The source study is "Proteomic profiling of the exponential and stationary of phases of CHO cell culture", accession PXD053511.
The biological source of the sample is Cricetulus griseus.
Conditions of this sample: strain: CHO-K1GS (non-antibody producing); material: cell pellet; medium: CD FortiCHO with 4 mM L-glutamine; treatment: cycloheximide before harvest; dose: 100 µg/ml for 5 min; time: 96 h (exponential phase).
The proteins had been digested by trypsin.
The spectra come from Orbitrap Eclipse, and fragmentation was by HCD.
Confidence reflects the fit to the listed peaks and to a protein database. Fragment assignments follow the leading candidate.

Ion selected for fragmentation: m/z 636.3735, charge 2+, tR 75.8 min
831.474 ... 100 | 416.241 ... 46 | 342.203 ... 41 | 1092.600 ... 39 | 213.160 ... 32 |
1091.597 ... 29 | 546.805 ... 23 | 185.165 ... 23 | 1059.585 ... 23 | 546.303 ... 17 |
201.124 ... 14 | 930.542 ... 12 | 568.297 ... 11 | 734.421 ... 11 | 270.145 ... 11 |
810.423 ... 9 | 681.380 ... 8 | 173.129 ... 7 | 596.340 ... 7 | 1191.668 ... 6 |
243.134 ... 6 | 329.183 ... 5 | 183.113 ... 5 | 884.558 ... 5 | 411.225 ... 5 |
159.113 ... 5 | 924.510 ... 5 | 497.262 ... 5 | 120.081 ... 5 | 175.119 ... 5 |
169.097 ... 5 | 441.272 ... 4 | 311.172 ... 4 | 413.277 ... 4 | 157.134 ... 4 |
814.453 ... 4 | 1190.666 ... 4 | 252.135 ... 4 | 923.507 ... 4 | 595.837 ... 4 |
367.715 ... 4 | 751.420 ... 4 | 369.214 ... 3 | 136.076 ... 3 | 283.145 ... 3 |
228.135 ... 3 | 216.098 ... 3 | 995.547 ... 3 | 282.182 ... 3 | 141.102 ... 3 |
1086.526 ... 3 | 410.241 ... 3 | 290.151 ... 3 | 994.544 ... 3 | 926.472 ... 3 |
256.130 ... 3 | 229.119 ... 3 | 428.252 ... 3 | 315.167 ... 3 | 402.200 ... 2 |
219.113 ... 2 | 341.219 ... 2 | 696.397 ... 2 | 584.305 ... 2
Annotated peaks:
175.119,y1 +R
734.421,y6
367.715,y6 2+
831.474,y7 +P
416.241,y7 2+
930.542,y8 +V
1059.585,y9 +E
213.160,b2 +VL
342.203,b3 +E
441.272,b4 +V
814.453,y7-NH3
185.165,a2
413.277,a4
229.119,int. EV
243.134,int. LE
136.076,Y immonium
Potential peptides:
#1 VLEVPPIVYSR (0.99)
Mods: none
Elemental formula: C60H98N14O16
Monoisotopic mass: 1270.7285 Da
Mass error: +3.1 ppm
Matched intensity: 51%
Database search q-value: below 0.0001
Protein: Cytosolic acyl coenzyme A thioester hydrolase (Acot7, A0A8C2LKR1)
Protein positions: 173-183
Observed mass: 1270.732 Da
Apparently also in the isolation window: ISSVQSIVPALEIANAHR (3+), giving b2 201.124, y4 497.262, y5 568.297, y6 681.380, y7 810.423, y8 923.507, y9 994.544, y10 1091.597, y11 1190.666